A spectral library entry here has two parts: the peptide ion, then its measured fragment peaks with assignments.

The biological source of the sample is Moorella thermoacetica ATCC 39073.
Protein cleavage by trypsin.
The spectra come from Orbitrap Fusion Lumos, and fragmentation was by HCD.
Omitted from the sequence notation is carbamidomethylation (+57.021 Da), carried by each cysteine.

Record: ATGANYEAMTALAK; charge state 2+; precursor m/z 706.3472
1068.534 -- 1000
846.408 -- 621
959.488 -- 514
713.359 -- 428
212.103 -- 411 (b3-18)
834.445 -- 406 (y8)
1155.612 -- 399
226.119 -- 374
767.407 -- 367
927.549 -- 347
197.129 -- 316
997.501 -- 294 (y9)
1086.559 -- 268
169.134 -- 267
173.129 -- 257
953.503 -- 257
244.129 -- 244
1111.552 -- 226 (y10)
501.283 -- 215
178.241 -- 205
866.473 -- 201
185.165 -- 199
325.189 -- 182
1200.629 -- 176
464.280 -- 173
634.361 -- 162 (y6)
578.315 -- 162
175.119 -- 160
1239.588 -- 144 (y12)
503.322 -- 142 (y5)
218.151 -- 140 (y2)
1167.608 -- 136
1058.550 -- 134
297.194 -- 133
1071.623 -- 133
129.103 -- 131 (y1-18)
155.082 -- 130 (b2-18)
136.076 -- 130 (immonium Y)
173.092 -- 126 (b2)
676.304 -- 124
Posterior probability: 99%

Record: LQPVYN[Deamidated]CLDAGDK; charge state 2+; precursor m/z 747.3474
251.150 -- 1000
1056.429 -- 900 (y9)
1252.552 -- 892 (y11)
961.494 -- 772
1144.632 -- 684
350.219 -- 621
169.134 -- 551
1243.704 -- 468
136.076 -- 457 (immonium Y)
110.072 -- 423
960.496 -- 391
178.237 -- 355
175.119 -- 349
129.103 -- 341 (y1-18)
242.150 -- 330 (b2)
199.181 -- 306
791.388 -- 305
178.258 -- 286
197.129 -- 282
131.118 -- 281
790.382 -- 268
611.323 -- 265
893.373 -- 255 (y8)
778.345 -- 252 (y7)
234.146 -- 250
166.061 -- 235
300.158 -- 235 (internal LDA)
997.564 -- 233
1060.557 -- 230
884.492 -- 229
228.135 -- 227
299.171 -- 222
147.113 -- 218 (y1)
159.092 -- 216
120.081 -- 211
234.123 -- 205
738.373 -- 197
433.142 -- 183
1379.585 -- 180
390.200 -- 178 (y4)
Posterior probability: 99%